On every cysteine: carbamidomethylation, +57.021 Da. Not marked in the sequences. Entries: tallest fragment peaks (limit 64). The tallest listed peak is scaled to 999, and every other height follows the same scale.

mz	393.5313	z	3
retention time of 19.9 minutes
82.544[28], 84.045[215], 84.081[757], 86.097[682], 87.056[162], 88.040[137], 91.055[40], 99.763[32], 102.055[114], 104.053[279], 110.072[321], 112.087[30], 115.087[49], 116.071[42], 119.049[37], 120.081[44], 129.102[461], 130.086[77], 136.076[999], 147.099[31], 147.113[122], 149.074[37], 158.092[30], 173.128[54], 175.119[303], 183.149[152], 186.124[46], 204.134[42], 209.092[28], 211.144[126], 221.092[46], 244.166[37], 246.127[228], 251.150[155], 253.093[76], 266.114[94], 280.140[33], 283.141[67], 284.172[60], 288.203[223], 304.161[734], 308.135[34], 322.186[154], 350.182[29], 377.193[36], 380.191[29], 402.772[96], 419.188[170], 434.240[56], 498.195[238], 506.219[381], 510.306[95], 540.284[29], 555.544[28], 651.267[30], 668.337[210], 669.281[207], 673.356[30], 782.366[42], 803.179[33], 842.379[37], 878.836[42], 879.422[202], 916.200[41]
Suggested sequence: NGKPLYSDER, probability 99%
Bonds covered: 7 of 9; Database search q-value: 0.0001; Observed mass: 1177.572 Da
Fragment ions:
175.119 → y1+
304.161 → y2+
419.188 → y3+
506.219 → y4+
669.281 → y5+
782.366 → y6+
879.422 → y7+
510.306 → b5+
158.092 → y1-NH3+
651.267 → y5-H2O+
283.141 → b3-NH3+
380.191 → b4-NH3+
87.056 → a1+
183.149 → int. PL-CO
186.124 → int. GK
211.144 → int. PL
84.045 → immonium E-H2O
84.081 → immonium K-NH3
86.097 → immonium L/I
88.040 → immonium D
102.055 → immonium E
112.087 → immonium R-NH3
136.076 → immonium Y

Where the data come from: The sample derives from Schistosoma mansoni. Sample details: material: esophageal fragment; time: adult, 45 days after mouse infection. Digestion: trypsin.